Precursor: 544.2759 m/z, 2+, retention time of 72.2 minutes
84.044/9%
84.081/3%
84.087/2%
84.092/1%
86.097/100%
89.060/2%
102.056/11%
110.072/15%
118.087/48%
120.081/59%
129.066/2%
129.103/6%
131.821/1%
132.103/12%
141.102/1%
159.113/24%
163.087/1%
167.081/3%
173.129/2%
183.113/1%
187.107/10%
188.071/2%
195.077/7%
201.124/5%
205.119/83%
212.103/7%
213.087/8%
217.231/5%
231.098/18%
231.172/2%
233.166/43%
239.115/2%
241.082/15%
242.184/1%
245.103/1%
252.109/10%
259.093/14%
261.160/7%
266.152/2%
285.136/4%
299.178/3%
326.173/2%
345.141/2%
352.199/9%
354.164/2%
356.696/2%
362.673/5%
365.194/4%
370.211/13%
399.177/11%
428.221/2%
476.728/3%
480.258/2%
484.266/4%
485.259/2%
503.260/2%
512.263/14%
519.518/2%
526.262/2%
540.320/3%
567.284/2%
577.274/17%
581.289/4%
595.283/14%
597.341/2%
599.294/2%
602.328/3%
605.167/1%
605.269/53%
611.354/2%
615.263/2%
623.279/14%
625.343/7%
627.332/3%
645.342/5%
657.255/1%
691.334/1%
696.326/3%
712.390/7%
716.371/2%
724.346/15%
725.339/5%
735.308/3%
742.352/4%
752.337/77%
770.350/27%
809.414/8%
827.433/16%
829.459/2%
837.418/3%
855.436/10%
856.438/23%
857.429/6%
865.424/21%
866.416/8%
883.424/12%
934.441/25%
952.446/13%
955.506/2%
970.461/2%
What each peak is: 84.044: immonium E-H2O, 86.097: immonium L/I, 102.056: a1+, 110.072: immonium H, 118.087: y1+, 120.081: immonium F, 173.129: LS-CO internal, 183.113: LS-H2O internal, 187.107: y2-H2O+, 201.124: LS internal, 205.119: y2+, 231.098: a2+, 233.166: FL-CO internal, 241.082: b2-H2O+, 252.109: NH internal, 259.093: b2+, 261.160: FL internal, 285.136: HF internal, 354.164: b3-H2O+, 365.194: INH internal, 399.177: NHF internal, 476.728: b8-H2O++, 512.263: INHF internal, 595.283: a5+, 602.328: y5+, 605.269: b5-H2O+, 623.279: b5+, 716.371: y6+, 742.352: a6+, 752.337: b6-H2O+, 770.350: b6+, 829.459: y7+, 855.436: a7+, 865.424: b7-H2O+, 866.416: b7-NH3+, 883.424: b7+, 952.446: b8-H2O+, 970.461: b8+
Assignment: EEINHFLSV (prob. 99%)
Calculated monoisotopic mass: 1086.5346 Da
Error: +2.5 ppm
Explained intensity: 71%
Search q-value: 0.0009
Protein's organism: Homo sapiens
Order not shown by the fragments: none

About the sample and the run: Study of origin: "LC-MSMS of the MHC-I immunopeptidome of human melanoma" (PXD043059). The sample was obtained from Homo sapiens. Take into account that no protease digestion was applied to these peptides. Measured on orbitrap.